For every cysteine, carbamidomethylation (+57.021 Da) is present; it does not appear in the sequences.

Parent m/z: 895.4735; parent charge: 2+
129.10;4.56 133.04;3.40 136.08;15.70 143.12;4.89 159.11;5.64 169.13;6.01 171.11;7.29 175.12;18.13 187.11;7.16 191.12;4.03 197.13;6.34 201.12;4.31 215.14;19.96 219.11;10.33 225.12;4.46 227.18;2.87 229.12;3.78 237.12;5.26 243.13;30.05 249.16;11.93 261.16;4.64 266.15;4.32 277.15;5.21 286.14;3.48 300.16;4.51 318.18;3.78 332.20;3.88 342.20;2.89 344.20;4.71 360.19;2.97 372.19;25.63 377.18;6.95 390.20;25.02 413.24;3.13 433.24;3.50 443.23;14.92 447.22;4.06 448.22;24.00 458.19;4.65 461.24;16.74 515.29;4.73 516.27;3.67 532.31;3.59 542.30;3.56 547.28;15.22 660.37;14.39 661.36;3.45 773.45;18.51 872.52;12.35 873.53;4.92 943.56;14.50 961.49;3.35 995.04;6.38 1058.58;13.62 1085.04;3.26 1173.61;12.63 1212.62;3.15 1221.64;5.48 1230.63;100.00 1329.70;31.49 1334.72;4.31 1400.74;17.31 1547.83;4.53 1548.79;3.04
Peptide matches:
  ELFAVGDDAVLLVASDR, secure, 99%
Modifications: none; Formula: C79H128N20O27; Error: +3.7 ppm; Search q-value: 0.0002; From protein: Phosphoribosylaminoimidazole-succinocarboxamide synthase (purC, Q0RB96); Taxon: Frankia alni; Observed mass: 1788.932 Da; Residues whose order the peaks leave open: E1-L2, S15-D16
Marked peaks:
y1 +R: 175.12
y3 +SD: 377.18
y4 +A: 448.22
y5 +V: 547.28
y6 +L: 660.37
y7 +L: 773.45
y8 +V: 872.52
y9 +A: 943.56
y10 +D: 1058.58
y11 +D: 1173.61
y12 +G: 1230.63
y13 +V: 1329.70
y14 +A: 1400.74
b2 +EL: 243.13
b3 +F: 390.20
b4 +A: 461.24
y12-18: 1212.62
b2-18: 225.12
b3-18: 372.19
b4-18: 443.23
b5-18: 542.30
a2: 215.14
a4: 433.24
internal AV-28: 143.12
internal AV: 171.11
internal FA-28: 191.12
internal FA: 219.11
internal LL: 227.18
internal LF: 261.16
internal DAV: 286.14
internal FAV: 318.18
internal LFA: 332.20

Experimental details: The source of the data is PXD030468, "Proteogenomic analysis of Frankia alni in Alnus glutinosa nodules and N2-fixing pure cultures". The sample analysed here came from Frankia alni. Sample conditions: strain: ACN14a. Protease for the digest: trypsin. Spectra from Q Exactive HF.